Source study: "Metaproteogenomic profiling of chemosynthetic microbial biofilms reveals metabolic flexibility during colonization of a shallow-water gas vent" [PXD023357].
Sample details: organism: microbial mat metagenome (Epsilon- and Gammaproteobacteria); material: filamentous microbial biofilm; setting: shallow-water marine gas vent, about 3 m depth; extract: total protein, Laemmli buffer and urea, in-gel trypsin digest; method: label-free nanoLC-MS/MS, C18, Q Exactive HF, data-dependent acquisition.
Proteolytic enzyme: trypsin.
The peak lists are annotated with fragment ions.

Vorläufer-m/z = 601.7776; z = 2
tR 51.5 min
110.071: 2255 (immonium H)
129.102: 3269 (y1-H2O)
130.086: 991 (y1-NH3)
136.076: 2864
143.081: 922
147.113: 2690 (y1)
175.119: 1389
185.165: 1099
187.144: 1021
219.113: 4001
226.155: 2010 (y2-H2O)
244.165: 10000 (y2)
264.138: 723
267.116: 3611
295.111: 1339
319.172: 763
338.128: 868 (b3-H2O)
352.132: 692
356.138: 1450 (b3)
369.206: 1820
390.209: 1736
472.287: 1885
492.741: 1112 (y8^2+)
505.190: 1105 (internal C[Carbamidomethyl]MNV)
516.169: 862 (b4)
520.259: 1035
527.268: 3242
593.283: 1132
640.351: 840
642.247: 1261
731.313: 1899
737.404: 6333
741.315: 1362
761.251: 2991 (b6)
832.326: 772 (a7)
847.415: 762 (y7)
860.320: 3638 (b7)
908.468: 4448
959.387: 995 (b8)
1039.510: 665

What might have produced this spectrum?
{"SMHC[Carbamidomethyl]MNVVPK": "near certain"}